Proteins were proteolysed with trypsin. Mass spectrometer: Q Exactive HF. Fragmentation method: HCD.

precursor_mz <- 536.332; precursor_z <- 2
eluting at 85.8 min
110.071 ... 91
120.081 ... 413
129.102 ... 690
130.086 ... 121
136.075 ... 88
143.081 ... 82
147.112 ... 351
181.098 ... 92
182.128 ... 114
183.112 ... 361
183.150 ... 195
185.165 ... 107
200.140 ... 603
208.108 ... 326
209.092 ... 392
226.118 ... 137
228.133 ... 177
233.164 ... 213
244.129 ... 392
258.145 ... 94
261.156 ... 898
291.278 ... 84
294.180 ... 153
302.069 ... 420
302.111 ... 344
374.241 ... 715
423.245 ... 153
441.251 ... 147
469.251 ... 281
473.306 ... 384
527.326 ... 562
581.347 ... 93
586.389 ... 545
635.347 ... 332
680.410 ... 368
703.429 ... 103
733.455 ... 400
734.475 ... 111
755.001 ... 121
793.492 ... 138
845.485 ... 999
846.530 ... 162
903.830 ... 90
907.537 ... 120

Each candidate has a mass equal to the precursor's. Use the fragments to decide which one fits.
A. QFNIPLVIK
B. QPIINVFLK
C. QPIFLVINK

Candidate C: QPIFLVINK.

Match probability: 0.99
Explained peaks: {"y(2)": 261.16, "y(3)": 374.24, "y(1)-H2O": 129.10, "internal-IN-CO": 200.14, "precursor-H2O(2+)": 527.33, "y(5)": 586.39, "Imm-F": 120.08, "y(6)": 733.46, "y(2)-NH3": 244.13, "b(2)-NH3": 209.09, "y(4)": 473.31, "b(6)-H2O": 680.41, "y(1)": 147.11, "b(2)-H2O": 208.11, "internal-IN": 228.13, "y(7)": 846.53, "b(7)-H2O": 793.49, "b(2)": 226.12, "y(1)-NH3": 130.09, "b(8)-H2O": 907.54, "b(5)-H2O": 581.35}